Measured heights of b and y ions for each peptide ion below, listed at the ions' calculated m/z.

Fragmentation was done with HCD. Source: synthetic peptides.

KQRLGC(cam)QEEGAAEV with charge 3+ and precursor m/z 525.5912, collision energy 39
118.0863 100 <y1>
247.1288 5 <y2>
257.1608 5 <b2>
372.2027 6 <b6^2>
413.2619 9 <b3>
436.2320 14 <b7^2>
500.7533 33 <b8^2>
526.3460 4 <b4>
565.2746 26 <b9^2>
583.3674 7 <b5>
593.7853 74 <b10^2>
629.3038 67 <b11^2>
664.8224 23 <b12^2>
729.3437 4 <b13^2>
743.3981 10 <b6>
871.4567 11 <b7>
1000.4993 10 <b8>
1186.5634 5 <b10>
1257.6005 3 <b11>
1328.6376 3 <b12>

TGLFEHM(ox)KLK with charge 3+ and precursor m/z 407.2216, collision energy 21
147.1128 3 <y1>
159.0764 15 <b2>
260.1969 1 <y2>
272.1605 3 <b3>
336.6967 3 <y5^2>
401.2180 38 <y6^2>
474.7522 41 <y7^2>
531.2943 60 <y8^2>
535.3272 2 <y4>
537.2761 1 <b9^2>
559.8050 100 <y9^2>
672.3862 2 <y5>
801.4287 1 <y6>

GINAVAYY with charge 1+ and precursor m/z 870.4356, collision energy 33
171.1128 18 <b2>
182.0812 3 <y1>
285.1557 100 <b3>
345.1445 8 <y2>
356.1928 97 <b4>
455.2613 14 <b5>
526.2984 9 <b6>
689.3617 3 <b7>

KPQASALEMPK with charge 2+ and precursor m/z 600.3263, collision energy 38
147.1128 21 <y1>
226.1550 32 <b2>
244.1656 100 <y2>
354.2136 5 <b3>
375.2061 17 <y3>
425.2507 4 <b4>
478.7471 3 <b9^2>
504.2487 5 <y4>
512.2827 2 <b5>
527.2735 2 <b10^2>
536.2788 10 <y10^2>
583.3198 9 <b6>
617.3327 4 <y5>
688.3698 3 <y6>
696.4039 11 <b7>
775.4019 8 <y7>
825.4465 25 <b8>
846.4390 16 <y8>
956.4870 12 <b9>
974.4976 7 <y9>
1071.5503 10 <y10>

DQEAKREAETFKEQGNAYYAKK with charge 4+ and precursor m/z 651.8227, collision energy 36
147.1128 100 <y1>
244.0928 55 <b2>
275.2078 32 <y2>
346.2449 24 <y3>
373.1354 10 <b3>
429.2092 4 <b7^2>
509.3082 23 <y4>
529.2491 5 <b9^2>
564.2725 4 <b14^3>
579.7729 5 <b10^2>
583.2932 5 <y15^3>
586.2908 6 <y10^2>
650.3383 5 <y11^2>
653.3071 10 <b11^2>
672.3715 23 <y5>
678.3411 4 <y17^3>
717.3546 10 <b12^2>
721.0394 5 <y18^3>
743.4086 18 <y6>
744.7184 9 <y19^3>
781.8759 9 <b13^2>
787.7326 17 <y20^3>
838.9175 5 <y14^2>
914.4730 17 <y8>
1042.5316 6 <y9>
1057.4908 6 <b9>

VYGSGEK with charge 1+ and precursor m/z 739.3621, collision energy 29
263.1390 5 <b2>
276.1554 12 <y2>
320.1605 3 <b3>
333.1768 28 <y3>
420.2089 34 <y4>
477.2303 100 <y5>
593.2566 29 <b6>
640.2937 46 <y6>

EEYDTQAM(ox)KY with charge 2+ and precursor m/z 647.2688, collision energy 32
182.0812 19 <y1>
259.0925 77 <b2>
310.1761 100 <y2>
457.2115 62 <y3>
518.2262 6 <y8^2>
528.2487 79 <y4>
656.3073 30 <y5>
757.3549 61 <y6>
837.3261 9 <b7>
872.3818 59 <y7>
1035.4452 46 <y8>

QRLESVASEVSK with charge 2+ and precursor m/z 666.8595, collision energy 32
147.1128 29 <y1>
234.1448 72 <y2>
285.1670 4 <b2>
333.2133 20 <y3>
357.2007 2 <b6^2>
392.7192 6 <b7^2>
436.2352 3 <b8^2>
462.2558 4 <y4>
500.7565 7 <b9^2>
527.2936 8 <b4>
549.2878 7 <y5>
550.2908 4 <b10^2>
593.8068 3 <b11^2>
614.3256 6 <b5>
620.3250 6 <y6>
713.3940 17 <b6>
784.4312 23 <b7>
806.4254 5 <y8>
871.4632 17 <b8>
1000.5058 100 <b9>
1048.5521 6 <y10>
1099.5742 34 <b10>
1186.6062 14 <b11>

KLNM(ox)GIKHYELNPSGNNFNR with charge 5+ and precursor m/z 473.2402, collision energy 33
175.1190 100 <y1>
218.6188 9 <y3^2>
242.1863 7 <b2>
252.1360 4 <b4^2>
289.1619 100 <y2>
356.2292 6 <b3>
410.8815 24 <b10^3>
436.2303 85 <y3>
448.5762 20 <b11^3>
469.7657 11 <b8^2>
486.5905 43 <b12^3>
503.2646 4 <b4>
550.2732 44 <y4>
551.2973 26 <b9^2>
560.2861 13 <b5>
615.8186 54 <b10^2>
672.3607 50 <b11^2>
673.3702 24 <b6>
721.3376 37 <y6>
729.3821 56 <b12^2>
801.4651 4 <b7>
808.3696 4 <y7>
849.9352 4 <b15^2>

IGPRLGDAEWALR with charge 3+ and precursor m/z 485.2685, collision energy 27
171.1128 9 <b2>
175.1190 7 <y1>
273.1634 8 <y4^2>
288.2030 9 <y2>
355.2032 4 <b7^2>
359.2401 33 <y3>
390.7218 3 <b8^2>
455.2431 5 <b9^2>
545.3195 55 <y4>
548.2827 2 <b10^2>
642.3464 49 <y11^2>
670.8571 100 <y12^2>
674.3621 13 <y5>
709.3992 13 <b7>
745.3992 5 <y6>
780.4363 17 <b8>
909.4789 22 <b9>

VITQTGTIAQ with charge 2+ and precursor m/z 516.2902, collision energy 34
147.0764 100 <y1>
213.1598 17 <b2>
218.1135 49 <y2>
314.2074 3 <b3>
331.1976 2 <y3>
442.2660 3 <b4>
543.3137 4 <b5>
590.3144 2 <y6>
600.3351 2 <b6>
701.3828 6 <b7>
814.4669 1 <b8>

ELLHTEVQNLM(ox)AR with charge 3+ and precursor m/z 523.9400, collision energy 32
175.1190 15 <y1>
243.1339 6 <b2>
246.1561 33 <y2>
253.6414 11 <y4^2>
310.6629 1 <y5^2>
362.1872 2 <b6^2>
374.6922 2 <y6^2>
393.1915 68 <y3>
475.7507 2 <b8^2>
493.2769 11 <b4>
506.2755 49 <y4>
532.7722 2 <b9^2>
594.3246 10 <b5>
607.8010 5 <y10^2>
620.3185 100 <y5>
664.3430 2 <y11^2>
723.3672 38 <b6>
748.3770 24 <y6>
822.4356 30 <b7>
847.4454 2 <y7>
950.4942 8 <b8>
1064.5371 6 <b9>
1077.5358 4 <y9>